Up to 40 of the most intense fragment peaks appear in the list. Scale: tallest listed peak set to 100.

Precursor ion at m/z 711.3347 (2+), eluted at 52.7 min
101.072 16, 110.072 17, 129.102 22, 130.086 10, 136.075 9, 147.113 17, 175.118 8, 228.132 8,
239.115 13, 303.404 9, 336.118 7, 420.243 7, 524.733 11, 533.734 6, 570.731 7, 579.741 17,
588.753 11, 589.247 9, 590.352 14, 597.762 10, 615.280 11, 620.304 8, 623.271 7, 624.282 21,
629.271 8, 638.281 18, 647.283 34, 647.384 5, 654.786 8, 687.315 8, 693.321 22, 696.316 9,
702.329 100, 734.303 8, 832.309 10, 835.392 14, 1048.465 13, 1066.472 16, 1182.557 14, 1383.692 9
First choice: LNQPPEDGISSVK, carrying a calcium ion in place of two protons (+37.947 Da) at an undetermined site
Est. probability: 90%
Protein: Mitotic checkpoint protein BUB3 (BUB3, O43684); Protein positions: 9-21; Neutral mass: 1420.655 Da
What each peak is:
101.072 16 imm Q, 110.072 17 ?, 129.102 22 y1-H2O, 130.086 10 y1-NH3, 136.075 9 ?, 147.113 17 y1, 175.118 8 ?, 228.132 8 b2,
239.115 13 ?, 303.404 9 ?, 336.118 7 ?, 420.243 7 y4, 524.733 11 y10-H2O 2+, 533.734 6 y10 2+, 570.731 7 ?, 579.741 17 ?,
588.753 11 y11-H2O 2+, 589.247 9 y11-NH3 2+, 590.352 14 y6, 597.762 10 y11 2+, 615.280 11 ?, 620.304 8 ?, 623.271 7 ?, 624.282 21 ?,
629.271 8 ?, 638.281 18 ?, 647.283 34 ?, 647.384 5 ?, 654.786 8 y12 2+, 687.315 8 ?, 693.321 22 ?, 696.316 9 ?,
702.329 100 parent-H2O 2+, 734.303 8 ?, 832.309 10 b7, 835.392 14 ?, 1048.465 13 y10-H2O, 1066.472 16 y10, 1182.557 14 ?, 1383.692 9 ?

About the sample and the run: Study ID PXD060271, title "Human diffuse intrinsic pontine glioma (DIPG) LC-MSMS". The biological material was derived from Homo sapiens. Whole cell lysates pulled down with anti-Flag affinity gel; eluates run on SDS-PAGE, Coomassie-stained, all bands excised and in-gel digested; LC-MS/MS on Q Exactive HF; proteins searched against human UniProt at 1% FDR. The digesting enzyme was trypsin. These are HCD spectra acquired on Q Exactive HF.